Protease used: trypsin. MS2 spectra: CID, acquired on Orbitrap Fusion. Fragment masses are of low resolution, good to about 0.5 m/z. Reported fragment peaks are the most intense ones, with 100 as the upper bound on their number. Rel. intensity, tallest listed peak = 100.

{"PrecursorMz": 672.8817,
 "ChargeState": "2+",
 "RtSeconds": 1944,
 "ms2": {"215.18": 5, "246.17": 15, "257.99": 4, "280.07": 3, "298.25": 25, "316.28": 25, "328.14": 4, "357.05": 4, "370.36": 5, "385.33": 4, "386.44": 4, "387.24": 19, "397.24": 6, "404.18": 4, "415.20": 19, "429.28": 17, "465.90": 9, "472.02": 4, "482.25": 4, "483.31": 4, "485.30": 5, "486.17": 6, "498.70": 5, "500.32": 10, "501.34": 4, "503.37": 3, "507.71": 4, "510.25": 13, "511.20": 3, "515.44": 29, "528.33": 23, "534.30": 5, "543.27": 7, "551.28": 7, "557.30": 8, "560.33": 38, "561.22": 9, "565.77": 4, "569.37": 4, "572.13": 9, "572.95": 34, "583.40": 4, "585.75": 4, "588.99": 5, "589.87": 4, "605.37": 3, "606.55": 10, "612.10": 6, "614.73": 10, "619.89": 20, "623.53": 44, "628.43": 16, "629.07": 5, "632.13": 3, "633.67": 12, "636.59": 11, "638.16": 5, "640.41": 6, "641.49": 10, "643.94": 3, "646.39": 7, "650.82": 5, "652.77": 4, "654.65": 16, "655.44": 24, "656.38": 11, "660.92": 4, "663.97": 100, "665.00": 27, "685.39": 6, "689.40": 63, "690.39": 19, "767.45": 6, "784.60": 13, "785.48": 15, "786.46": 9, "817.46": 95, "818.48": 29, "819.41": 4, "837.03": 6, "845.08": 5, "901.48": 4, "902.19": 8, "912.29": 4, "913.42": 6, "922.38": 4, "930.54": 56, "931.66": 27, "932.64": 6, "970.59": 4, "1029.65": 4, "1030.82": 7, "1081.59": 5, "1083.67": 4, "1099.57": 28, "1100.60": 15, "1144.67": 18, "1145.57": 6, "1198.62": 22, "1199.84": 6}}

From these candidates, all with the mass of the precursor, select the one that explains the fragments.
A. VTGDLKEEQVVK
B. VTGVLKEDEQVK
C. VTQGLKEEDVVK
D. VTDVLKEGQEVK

Choice D (VTDVLKEGQEVK). Match counts for b and y ions: 10 for A, 10 for B, 9 for C and 21 for D.

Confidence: 99%
Fragment ions:
246.17 → y2
298.25 → b3-H2O
316.28 → b3
387.24 → a4
397.24 → b4-H2O
415.20 → b4
465.90 → y8 2+
485.30 → y4-H2O
500.32 → a5
503.37 → y4
510.25 → b5-H2O
511.20 → b5-H2O M+1
515.44 → y9 2+
528.33 → b5
543.27 → y5-NH3
560.33 → y5
561.22 → y5 M+1
572.95 → y10 2+
623.53 → y11 2+
628.43 → a6
663.97 → parent-H2O 2+
689.40 → y6
690.39 → y6 M+1
767.45 → b7-H2O
785.48 → b7
786.46 → b7 M+1
817.46 → y7
818.48 → y7 M+1
930.54 → y8
931.66 → y8 M+1
970.59 → b9
1029.65 → y9
1081.59 → b10-H2O
1099.57 → b10
1100.60 → b10 M+1
1144.67 → y10
1145.57 → y10 M+1
1198.62 → b11